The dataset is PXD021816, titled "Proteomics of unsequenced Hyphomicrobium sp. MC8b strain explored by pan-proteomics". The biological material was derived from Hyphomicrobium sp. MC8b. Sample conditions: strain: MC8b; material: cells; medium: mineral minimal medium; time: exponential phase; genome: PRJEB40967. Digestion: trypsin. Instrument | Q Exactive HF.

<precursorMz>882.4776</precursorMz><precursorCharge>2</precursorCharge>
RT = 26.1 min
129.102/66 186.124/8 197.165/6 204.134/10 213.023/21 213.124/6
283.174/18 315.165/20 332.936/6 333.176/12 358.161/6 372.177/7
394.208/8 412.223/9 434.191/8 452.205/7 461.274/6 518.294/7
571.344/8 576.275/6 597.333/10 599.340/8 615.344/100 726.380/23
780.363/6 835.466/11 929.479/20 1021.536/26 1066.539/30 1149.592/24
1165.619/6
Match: KIEEVVHWQPGKEGK - confident, 99%
Modified residues: none
Elemental formula: C80H126N22O23
Monoisotopic mass: 1762.9366 Da
Matched intensity: 85%
Measured neutral mass: 1762.941 Da
Order taken from the database: K1-V5, G14-K15
Marked peaks: 129.102 (y(1)-H2O), 186.124 (y(2)-H2O), 204.134 (y(2)), 283.174 (int PGK), 315.165 (y(3)-H2O), 333.176 (y(3)), 358.161 (int EEV), 372.177 (int IEE), 452.205 (int HWQ), 461.274 (y(4)), 518.294 (y(5)), 571.344 (a(5)), 597.333 (y(6)-H2O), 599.340 (b(5)), 615.344 (y(6)), 726.380 (y(7)-NH3), 835.466 (b(7)), 929.479 (y(8)), 1021.536 (b(8)), 1066.539 (y(9)), 1149.592 (b(9)), 1165.619 (y(10))